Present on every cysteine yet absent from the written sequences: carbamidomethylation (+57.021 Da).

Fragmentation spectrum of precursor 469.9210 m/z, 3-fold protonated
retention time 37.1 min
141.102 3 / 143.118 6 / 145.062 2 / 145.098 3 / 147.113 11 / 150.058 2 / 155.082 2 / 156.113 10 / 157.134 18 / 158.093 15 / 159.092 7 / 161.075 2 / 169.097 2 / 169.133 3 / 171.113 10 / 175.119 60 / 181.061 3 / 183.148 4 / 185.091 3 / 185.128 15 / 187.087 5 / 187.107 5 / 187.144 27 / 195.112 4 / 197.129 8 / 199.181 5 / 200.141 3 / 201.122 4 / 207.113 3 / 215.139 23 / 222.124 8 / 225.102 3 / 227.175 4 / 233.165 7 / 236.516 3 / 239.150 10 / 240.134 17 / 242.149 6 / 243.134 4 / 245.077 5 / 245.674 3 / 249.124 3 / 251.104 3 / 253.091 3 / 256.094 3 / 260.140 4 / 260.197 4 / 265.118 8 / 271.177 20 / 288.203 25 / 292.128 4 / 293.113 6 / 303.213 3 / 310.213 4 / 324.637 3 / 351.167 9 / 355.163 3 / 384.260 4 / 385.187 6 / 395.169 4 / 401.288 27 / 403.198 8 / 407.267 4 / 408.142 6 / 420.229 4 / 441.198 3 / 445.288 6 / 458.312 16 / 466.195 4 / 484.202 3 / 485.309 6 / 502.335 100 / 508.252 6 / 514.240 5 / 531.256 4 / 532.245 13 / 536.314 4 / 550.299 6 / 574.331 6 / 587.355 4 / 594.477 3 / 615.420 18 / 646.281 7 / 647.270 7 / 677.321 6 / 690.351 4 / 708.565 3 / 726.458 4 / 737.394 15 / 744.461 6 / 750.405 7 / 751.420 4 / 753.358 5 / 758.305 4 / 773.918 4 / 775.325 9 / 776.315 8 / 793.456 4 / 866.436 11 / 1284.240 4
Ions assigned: 502.335 is y4, 175.119 is y1, 401.288 is y3, 187.144 is int(IT-CO), 288.203 is y2, 215.139 is int(IT), 271.177 is y2-NH3, 615.420 is y5, 240.134 is b2-NH3, 158.093 is y1-NH3, 532.245 is b4-NH3, 239.150 is b2-H2O, 775.325 is b6-H2O, 197.129 is int(IT-H2O), 265.118 is int(YE-CO), 403.198 is b3-NH3, 776.315 is b6-NH3, 646.281 is b5-H2O, 647.270 is b5-NH3, 293.113 is int(YE), 744.461 is y6, 485.309 is y4-NH3, 408.142 is int(YED), 199.181 is int(LL-CO), 245.077 is int(ED), 726.458 is y6-H2O, 227.175 is int(LL), 384.260 is y3-NH3, 420.229 is b3, 243.134 is int(EI), 531.256 is b4-H2O
Proposed sequence: QKYEDEITLLR
Match confidence: very strong, 99%
Modified residues: none | Chemical formula: C62H102N16O21 | Mass error: +0.4 ppm | Explained intensity: 57% | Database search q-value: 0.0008 | From protein: Transcriptional repressor rco-1 (MMYC01_210377, A0A175VNY6) | Protein's organism: Madurella mycetomatis | Order taken from the database: Q1-Y3, E4-D5

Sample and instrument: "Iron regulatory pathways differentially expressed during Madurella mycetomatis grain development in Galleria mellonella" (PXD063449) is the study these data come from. The biological source of the sample is Madurella mycetomatis. The protease used was trypsin. The spectra come from Q Exactive, and fragmentation was by HCD.